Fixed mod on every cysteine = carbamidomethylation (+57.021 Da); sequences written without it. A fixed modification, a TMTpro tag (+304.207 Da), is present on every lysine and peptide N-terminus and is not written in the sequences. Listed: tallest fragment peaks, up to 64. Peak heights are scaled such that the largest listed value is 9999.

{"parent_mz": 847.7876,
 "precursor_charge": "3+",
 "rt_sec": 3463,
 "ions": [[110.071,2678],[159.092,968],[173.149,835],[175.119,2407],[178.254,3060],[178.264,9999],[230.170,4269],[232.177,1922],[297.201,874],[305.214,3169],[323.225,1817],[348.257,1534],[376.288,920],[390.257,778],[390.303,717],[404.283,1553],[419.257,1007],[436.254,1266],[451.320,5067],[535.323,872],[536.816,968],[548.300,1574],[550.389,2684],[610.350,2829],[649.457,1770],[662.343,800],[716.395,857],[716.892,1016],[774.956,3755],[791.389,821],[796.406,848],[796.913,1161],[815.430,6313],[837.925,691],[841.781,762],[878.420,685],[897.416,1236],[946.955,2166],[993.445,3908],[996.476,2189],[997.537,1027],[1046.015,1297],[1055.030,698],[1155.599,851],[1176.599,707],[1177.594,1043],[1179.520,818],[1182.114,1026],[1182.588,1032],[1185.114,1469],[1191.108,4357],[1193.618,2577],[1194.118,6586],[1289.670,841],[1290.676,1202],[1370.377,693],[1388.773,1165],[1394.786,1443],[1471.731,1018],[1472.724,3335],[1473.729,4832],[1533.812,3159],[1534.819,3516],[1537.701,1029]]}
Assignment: NEGGESDWVRTEEVVVK
Confidence: 99%
Modifications: only the fixed ones
Chemical formula: C98[13C]14H179N25[15N]4O37
Theoretical neutral mass: 2540.3368 Da
Bonds covered: 11 of 16
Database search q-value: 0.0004
Protein: Titin (Ttn, A2ASS6)
Order not fixed by the main ion series: V9-E13
Peaks accounted for:
159.092 Imm-W
305.214 whole tag
419.257 b1
451.320 y1
548.300 b2
550.389 y2
649.457 y3
662.343 b4
774.956 y10^2
791.389 b5
841.781 precursor-H2O^3
878.420 b6
897.416 b13^2
946.955 b14^2
993.445 b7
996.476 b15^2
997.537 y15^2
1046.015 b16^2
1179.520 b8

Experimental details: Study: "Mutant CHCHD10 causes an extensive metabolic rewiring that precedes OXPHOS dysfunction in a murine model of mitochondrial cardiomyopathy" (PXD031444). Sample origin: Mus musculus. Sample details: material: heart. The protein sample was treated with trypsin for digestion. Instrument = Orbitrap Fusion Lumos; fragmentation = HCD.